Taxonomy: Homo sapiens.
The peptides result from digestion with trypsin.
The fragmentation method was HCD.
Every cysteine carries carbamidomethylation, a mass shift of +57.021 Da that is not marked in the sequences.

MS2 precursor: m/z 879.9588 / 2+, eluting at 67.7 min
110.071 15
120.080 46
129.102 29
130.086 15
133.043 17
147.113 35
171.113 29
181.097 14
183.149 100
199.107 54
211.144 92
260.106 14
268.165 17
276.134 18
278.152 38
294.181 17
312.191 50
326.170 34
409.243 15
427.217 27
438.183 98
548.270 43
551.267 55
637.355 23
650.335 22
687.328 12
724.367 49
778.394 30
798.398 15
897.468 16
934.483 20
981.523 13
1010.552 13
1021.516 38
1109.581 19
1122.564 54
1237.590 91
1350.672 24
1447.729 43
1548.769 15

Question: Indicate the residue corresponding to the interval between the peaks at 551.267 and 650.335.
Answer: They sit 99.068 apart, and that matches valine (V) (residue mass 99.068).

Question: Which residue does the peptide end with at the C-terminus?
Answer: K (lysine).

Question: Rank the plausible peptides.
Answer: IPTPLN[+0.9840]TSGVQVICMK (prob. 0.99)

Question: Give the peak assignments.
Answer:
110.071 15 n/a
120.080 46 n/a
129.102 29 y1-18
130.086 15 y1-17
133.043 17 imm. C(cam)
147.113 35 y1
171.113 29 int PT-28
181.097 14 int PT-18
183.149 100 a2
199.107 54 int PT
211.144 92 b2
260.106 14 n/a
268.165 17 n/a
276.134 18 n/a
278.152 38 y2
294.181 17 b3-18
312.191 50 b3
326.170 34 int PLN[+0.9840]
409.243 15 b4
427.217 27 int TPLN[+0.9840]
438.183 98 y3
548.270 43 n/a
551.267 55 y4
637.355 23 b6
650.335 22 y5
687.328 12 n/a
724.367 49 y13^2+
778.394 30 y6
798.398 15 n/a
897.468 16 n/a
934.483 20 y8
981.523 13 b10
1010.552 13 n/a
1021.516 38 y9
1109.581 19 b11
1122.564 54 y10
1237.590 91 y11
1350.672 24 y12
1447.729 43 y13
1548.769 15 y14

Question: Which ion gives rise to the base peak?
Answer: Ion a2 is the peak at m/z 183.149: the first 2 residues (IP), charge 1+, minus CO.